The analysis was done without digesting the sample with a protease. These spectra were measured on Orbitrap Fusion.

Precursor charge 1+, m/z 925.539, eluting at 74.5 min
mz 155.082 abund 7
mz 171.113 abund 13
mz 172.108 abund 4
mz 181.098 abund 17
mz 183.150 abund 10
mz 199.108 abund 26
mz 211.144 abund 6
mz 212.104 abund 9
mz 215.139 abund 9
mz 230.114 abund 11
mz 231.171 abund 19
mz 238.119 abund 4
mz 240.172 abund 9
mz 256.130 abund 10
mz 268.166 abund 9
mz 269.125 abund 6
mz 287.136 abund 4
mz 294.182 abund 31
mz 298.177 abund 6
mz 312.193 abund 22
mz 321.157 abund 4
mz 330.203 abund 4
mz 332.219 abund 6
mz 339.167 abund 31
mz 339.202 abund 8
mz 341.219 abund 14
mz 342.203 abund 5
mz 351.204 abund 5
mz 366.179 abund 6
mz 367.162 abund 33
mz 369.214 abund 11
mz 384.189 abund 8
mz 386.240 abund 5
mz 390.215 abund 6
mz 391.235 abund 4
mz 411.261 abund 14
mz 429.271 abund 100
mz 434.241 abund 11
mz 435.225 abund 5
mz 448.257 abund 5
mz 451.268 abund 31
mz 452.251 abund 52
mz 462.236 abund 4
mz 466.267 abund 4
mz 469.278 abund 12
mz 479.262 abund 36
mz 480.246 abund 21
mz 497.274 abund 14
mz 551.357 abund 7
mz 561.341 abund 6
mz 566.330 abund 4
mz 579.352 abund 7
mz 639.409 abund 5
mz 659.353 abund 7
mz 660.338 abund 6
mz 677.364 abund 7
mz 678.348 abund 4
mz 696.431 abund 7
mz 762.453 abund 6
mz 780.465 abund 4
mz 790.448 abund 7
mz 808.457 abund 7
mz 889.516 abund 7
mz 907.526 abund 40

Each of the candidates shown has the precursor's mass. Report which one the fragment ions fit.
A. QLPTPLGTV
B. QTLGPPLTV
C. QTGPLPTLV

Answer: C
The number of matched b and y ions is 2 for A, 6 for B and 10 for C.

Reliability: 0.99
Annotated peaks:
ion	m/z
int GP	155.082
int PT-CO	171.113
int PT-H2O	181.098
int PL-CO	183.150
int PT	199.108
int PL	211.144
int TL	215.139
b(2)+	230.114
y(2)+	231.171
int TGP-H2O	238.119
int TGP	256.130
int GPL	268.166
b(3)+	287.136
int LPT-H2O	294.182
int LPT	312.193
y(3)+	332.219
b(4)-H2O+	366.179
b(4)-NH3+	367.162
int TGPL	369.214
b(4)+	384.189
y(4)-H2O+	411.261
y(4)+	429.271
a(5)+	469.278
b(5)-H2O+	479.262
b(5)-NH3+	480.246
b(5)+	497.274
y(6)+	639.409
b(7)-H2O+	677.364
b(7)-NH3+	678.348
y(7)+	696.431
a(8)+	780.465
b(8)-H2O+	790.448
b(8)+	808.457
parent-H2O+	907.526